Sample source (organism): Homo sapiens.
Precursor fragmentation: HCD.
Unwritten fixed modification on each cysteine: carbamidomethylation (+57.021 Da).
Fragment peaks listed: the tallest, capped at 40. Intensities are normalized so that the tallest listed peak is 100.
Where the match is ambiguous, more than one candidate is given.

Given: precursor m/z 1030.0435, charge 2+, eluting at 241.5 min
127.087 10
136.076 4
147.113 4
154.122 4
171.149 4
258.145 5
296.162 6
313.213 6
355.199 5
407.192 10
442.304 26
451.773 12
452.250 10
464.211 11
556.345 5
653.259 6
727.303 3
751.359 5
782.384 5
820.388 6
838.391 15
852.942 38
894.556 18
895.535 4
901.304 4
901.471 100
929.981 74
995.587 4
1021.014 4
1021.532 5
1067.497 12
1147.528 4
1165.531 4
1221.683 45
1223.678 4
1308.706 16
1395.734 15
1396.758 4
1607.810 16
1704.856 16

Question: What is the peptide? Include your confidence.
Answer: SLGPPPDSSPETPIQNPVVK [0.99]

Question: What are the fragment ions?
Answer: 147.113 -> y1; 258.145 -> b3; 355.199 -> b4; 407.192 -> internal PPPD; 442.304 -> y4; 452.250 -> b5; 556.345 -> y5; 751.359 -> b8; 820.388 -> b9-H2O; 838.391 -> b9; 852.942 -> y16 2+; 901.471 -> y17 2+; 929.981 -> y18 2+; 995.587 -> y9; 1021.532 -> p-NH3 2+; 1147.528 -> b12-H2O; 1165.531 -> b12; 1221.683 -> y11; 1308.706 -> y12; 1395.734 -> y13; 1607.810 -> y15; 1704.856 -> y16